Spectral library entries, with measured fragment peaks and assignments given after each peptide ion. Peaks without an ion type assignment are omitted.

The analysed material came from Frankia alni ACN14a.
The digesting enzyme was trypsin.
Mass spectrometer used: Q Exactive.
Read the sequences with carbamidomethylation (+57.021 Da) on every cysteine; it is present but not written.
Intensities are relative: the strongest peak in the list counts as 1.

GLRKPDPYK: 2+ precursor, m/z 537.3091
	84.081;0.078 [imm K-NH3]
	86.097;0.022 [imm L/I]
	112.087;0.034 [imm R-NH3]
	129.102;0.175 [y1-H2O]
	130.086;0.115 [y1-NH3]
	136.076;0.021 [imm Y]
	143.118;0.035 [a2]
	147.113;0.289 [y1]
	233.128;0.215 [internal PY-CO]
	261.123;0.165 [internal PY]
	292.165;0.040 [y2-H2O]
	310.176;0.172 [y2]
	325.193;0.024 [b6-H2O^2]
	327.213;0.066 [b3]
	334.200;0.042 [b6^2]
	382.724;0.060 [b7^2]
	389.218;0.033 [y3-H2O]
	407.229;0.608 [y3]
	455.309;0.045 [b4]
	464.255;0.127 [b8^2]
	528.305;0.052 [precursor-H2O^2]
	528.800;0.053 [precursor-NH3^2]
	649.378;0.034 [b6-H2O]
	650.365;0.045 [b6-NH3]
	667.388;1.000 [b6]
	927.506;0.067 [b8]
Chance of being right: 99%